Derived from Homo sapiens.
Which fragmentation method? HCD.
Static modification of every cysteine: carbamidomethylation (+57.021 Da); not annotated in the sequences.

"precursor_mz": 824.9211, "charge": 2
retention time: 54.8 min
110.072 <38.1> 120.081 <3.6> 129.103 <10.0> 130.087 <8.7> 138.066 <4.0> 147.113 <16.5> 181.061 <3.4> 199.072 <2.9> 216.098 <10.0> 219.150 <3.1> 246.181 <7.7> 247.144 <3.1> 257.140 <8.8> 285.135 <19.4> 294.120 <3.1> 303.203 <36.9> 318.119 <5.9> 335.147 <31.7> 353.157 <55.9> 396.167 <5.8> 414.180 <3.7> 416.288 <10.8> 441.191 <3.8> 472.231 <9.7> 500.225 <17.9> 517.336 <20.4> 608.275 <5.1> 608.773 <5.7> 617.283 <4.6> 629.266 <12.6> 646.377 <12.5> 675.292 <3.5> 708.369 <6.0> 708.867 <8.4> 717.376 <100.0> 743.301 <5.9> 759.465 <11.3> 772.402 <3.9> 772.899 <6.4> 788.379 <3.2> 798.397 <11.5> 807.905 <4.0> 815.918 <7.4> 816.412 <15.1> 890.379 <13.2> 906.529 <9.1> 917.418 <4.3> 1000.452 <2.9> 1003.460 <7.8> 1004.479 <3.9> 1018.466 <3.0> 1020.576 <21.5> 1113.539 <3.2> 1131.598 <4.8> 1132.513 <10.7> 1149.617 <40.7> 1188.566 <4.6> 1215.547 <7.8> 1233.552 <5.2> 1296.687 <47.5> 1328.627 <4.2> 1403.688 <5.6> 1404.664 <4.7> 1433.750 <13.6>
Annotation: 147.11 (y1), 246.18 (y2), 303.20 (y3), 416.29 (y4), 517.34 (y5), 646.38 (y6), 759.47 (y7), 906.53 (y8), 1020.58 (y9), 1149.62 (y10), 1296.69 (y11), 1433.75 (y12), 717.38 (y12^2+), 216.10 (b2), 353.16 (b3), 500.23 (b4), 629.27 (b5), 890.38 (b7), 1003.46 (b8), 1132.51 (b9), 1233.55 (b10), 617.28 (b10^2+), 129.10 (y1-H2O), 130.09 (y1-NH3), 1131.60 (y10-H2O), 708.37 (y12-H2O^2+), 708.87 (y12-NH3^2+), 772.40 (y13-H2O^2+), 772.90 (y13-NH3^2+), 199.07 (b2-NH3), 335.15 (b3-H2O), 1215.55 (b10-H2O), 608.28 (b10-H2O^2+), 608.77 (b10-NH3^2+), 1328.63 (b11-H2O), 472.23 (a4), 815.92 (parent-H2O^2+), 816.41 (parent-NH3^2+), 257.14 (int. HF-CO), 285.14 (int. HF), 396.17 (int. HFE-H2O), 414.18 (int. HFE), 110.07 (Imm-H), 120.08 (Imm-F)
Candidate peptides:
1. SQHFENFLETIGVK (almost certain, 99%)
Precursor error: +1.2 ppm
Share of listed intensity explained: 89%
Bond coverage: 12 of 13
Source protein: Cerebral cavernous malformations 2 protein (CCM2, Q9BSQ5)
Protein positions: 362-375
Precursor neutral mass: 1647.828 Da
Stretches of unproven order: S1-Q2